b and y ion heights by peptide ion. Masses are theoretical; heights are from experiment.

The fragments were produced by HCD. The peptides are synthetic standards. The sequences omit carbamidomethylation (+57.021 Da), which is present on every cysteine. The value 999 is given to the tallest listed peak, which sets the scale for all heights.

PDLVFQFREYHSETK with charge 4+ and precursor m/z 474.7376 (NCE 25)
147.11[80] = y1
213.09[350] = b2
232.62[10] = y4^2+
248.16[250] = y2
301.15[40] = y5^2+
326.17[190] = b3
382.68[210] = y6^2+
425.24[90] = b4
464.24[270] = y4
478.24[140] = b11^3+
491.24[210] = y11^3+
502.27[20] = b8^2+
507.25[30] = b12^3+
524.26[210] = y12^3+
525.25[50] = y8^2+
550.26[150] = b13^3+
561.95[260] = y13^3+
566.79[110] = b9^2+
572.31[30] = b5
583.95[80] = b14^3+
598.79[90] = y9^2+
600.30[250] = y14^3+
601.29[190] = y5
648.32[40] = b10^2+
662.82[200] = y10^2+
716.85[10] = b11^2+
736.35[999] = y11^2+
785.89[669] = y12^2+
847.43[10] = b7
1132.58[10] = b9

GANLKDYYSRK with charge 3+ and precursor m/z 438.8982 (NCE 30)
129.07[320] = b2
147.11[130] = y1
277.16[100] = y4^2+
303.21[40] = y2
358.69[380] = y5^2+
390.25[709] = y3
416.20[120] = y6^2+
480.25[120] = y7^2+
536.79[220] = y8^2+
553.31[839] = y4
593.81[799] = y9^2+
599.31[90] = b6
629.33[150] = y10^2+
716.37[539] = y5
762.38[40] = b7
831.40[999] = y6
959.49[60] = y7

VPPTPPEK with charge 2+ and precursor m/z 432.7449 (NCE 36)
147.11[60] = y1
197.13[80] = b2
276.16[20] = y2
334.68[90] = y6^2+
373.21[150] = y3
383.21[190] = y7^2+
470.26[999] = y4
571.31[70] = y5
668.36[230] = y6
765.41[60] = y7

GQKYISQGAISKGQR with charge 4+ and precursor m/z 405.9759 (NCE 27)
175.12[40] = y1
186.09[120] = b2
244.65[40] = y4^2+
288.17[210] = y5^2+
295.67[10] = b5^2+
303.18[20] = y2
314.18[80] = b3
315.51[10] = y9^3+
339.18[80] = b6^2+
344.52[40] = y10^3+
344.71[260] = y6^2+
360.20[280] = y3
380.23[140] = y7^2+
408.74[999] = y8^2+
472.77[170] = y9^2+
477.25[230] = b4
479.27[200] = y13^3+
488.29[130] = y4
516.28[430] = y10^2+
572.83[60] = y11^2+
575.33[340] = y5
590.33[70] = b5
654.36[50] = y12^2+
677.36[30] = b6
688.41[70] = y6
759.45[20] = y7
816.47[70] = y8

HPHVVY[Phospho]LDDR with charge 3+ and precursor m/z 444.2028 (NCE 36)
175.12[589] = y1
186.59[70] = b3^2+
235.12[999] = b2
236.13[120] = b4^2+
290.15[969] = y2
372.18[370] = b3
405.17[240] = y3
407.18[50] = b6^2+
430.68[30] = y6^2+
471.25[210] = b4
518.26[220] = y4
548.74[50] = y8^2+
570.31[60] = b5
761.29[360] = y5
860.35[270] = y6
959.42[230] = y7
1096.48[10] = y8